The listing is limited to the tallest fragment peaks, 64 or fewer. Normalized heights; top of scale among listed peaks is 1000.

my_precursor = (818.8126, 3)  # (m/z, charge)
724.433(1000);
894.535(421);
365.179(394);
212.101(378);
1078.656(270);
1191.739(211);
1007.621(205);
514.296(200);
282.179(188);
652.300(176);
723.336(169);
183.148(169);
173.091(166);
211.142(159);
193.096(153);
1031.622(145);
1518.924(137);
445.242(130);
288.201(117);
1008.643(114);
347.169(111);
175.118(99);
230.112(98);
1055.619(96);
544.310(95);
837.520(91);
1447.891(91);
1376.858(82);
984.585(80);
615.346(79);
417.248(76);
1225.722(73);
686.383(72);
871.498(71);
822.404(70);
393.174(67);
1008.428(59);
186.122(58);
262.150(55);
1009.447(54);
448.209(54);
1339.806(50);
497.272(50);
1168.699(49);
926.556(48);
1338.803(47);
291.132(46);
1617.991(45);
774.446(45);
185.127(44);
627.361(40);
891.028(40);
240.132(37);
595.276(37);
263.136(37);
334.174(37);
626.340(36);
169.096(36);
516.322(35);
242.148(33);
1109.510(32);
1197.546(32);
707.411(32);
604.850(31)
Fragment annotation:
ion	m/z
y1 +R	175.118
y2 +L	288.201
y3 +E	417.248
y4 +P	514.296
y6 +PL	724.433
y7 +I	837.520
y8 +G	894.535
y9 +L	1007.621
y10 +A	1078.656
y11 +L	1191.739
y12 +K(cam)	1376.858
y13 +A	1447.891
y14 +A	1518.924
y15 +V	1617.991
y16²⁺ +Y	891.028
y17²⁺ +A	926.556
y19²⁺ +PL	1031.622
b2 +AT	173.091
b3 +G	230.112
b4 +Y	393.174
y4-NH3	497.272
y6-NH3	707.411
b3-H2O	212.101
a4	365.179
int PL-CO	183.148
int LA	185.127
int PL	211.142
int VAA	242.148
int YV	263.136
int PLA	282.179
int AYV	334.174
int YPLA	445.242
int PLAYV	544.310
int PLAYVA	615.346
Possible sequences:
1. ATGYPLAYVAAK(cam)LALGIPLPELR	90%
Theoretical neutral mass: 2453.4046 Da; Explained intensity: 73%; Backbone bonds with an ion: 19 of 22; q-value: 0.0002; From protein: Multifunctional protein CAD (CAD, P27708); Species: Homo sapiens; Order taken from the database: A1-T2, P5-L6, P18-L19

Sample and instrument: Species sampled: Homo sapiens. Recorded for this sample: strain: HepG2; material: cell lysate; genotype: stable expression of FLAG-tagged CAD; treatment: pull-down with bait FLAG-CAD; extract: anti-FLAG M2 affinity purification, on-bead tryptic digest. Digest: trypsin. Tandem mass spectra were obtained on Q Exactive by means of HCD fragmentation.